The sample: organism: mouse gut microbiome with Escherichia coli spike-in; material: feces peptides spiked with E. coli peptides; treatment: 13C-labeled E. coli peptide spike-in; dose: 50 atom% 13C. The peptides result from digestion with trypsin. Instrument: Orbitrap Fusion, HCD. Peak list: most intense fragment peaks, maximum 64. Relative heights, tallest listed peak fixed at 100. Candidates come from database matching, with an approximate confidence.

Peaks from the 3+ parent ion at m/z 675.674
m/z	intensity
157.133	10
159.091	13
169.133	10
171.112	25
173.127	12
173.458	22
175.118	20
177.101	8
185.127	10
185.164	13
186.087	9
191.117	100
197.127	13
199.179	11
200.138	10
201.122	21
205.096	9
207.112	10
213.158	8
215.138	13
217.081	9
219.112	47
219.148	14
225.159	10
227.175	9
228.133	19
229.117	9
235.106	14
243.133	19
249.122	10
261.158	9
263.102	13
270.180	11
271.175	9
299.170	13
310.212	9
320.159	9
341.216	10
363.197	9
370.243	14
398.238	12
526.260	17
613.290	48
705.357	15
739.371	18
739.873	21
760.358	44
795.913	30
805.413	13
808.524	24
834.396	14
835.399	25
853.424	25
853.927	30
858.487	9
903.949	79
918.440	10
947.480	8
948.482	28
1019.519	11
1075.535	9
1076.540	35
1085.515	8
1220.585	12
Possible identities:
1. AFTDLTRPYSIFSYSTR 0.99
Chemical formula: C93H137N23O28
Intensity explained: 55%
Bonds covered: 10 of 16
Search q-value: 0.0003
Explained peaks:
* 173.127 = SI-CO internal
* 175.118 = y1
* 191.117 = a2
* 197.127 = LT-H2O internal
* 201.122 = SI internal
* 207.112 = FS-CO internal
* 215.138 = LT internal
* 217.081 = TD internal
* 219.112 = b2
* 229.117 = DL internal
* 235.106 = FS internal
* 249.122 = FT internal
* 261.158 = IF internal
* 320.159 = b3
* 363.197 = y3
* 526.260 = y4
* 613.290 = y5
* 739.371 = y12^2+
* 739.873 = y12^2+ isotope
* 760.358 = y6
* 795.913 = y13^2+
* 805.413 = b7
* 853.424 = y14^2+
* 853.927 = y14^2+ isotope
* 903.949 = y15^2+
* 1220.585 = y10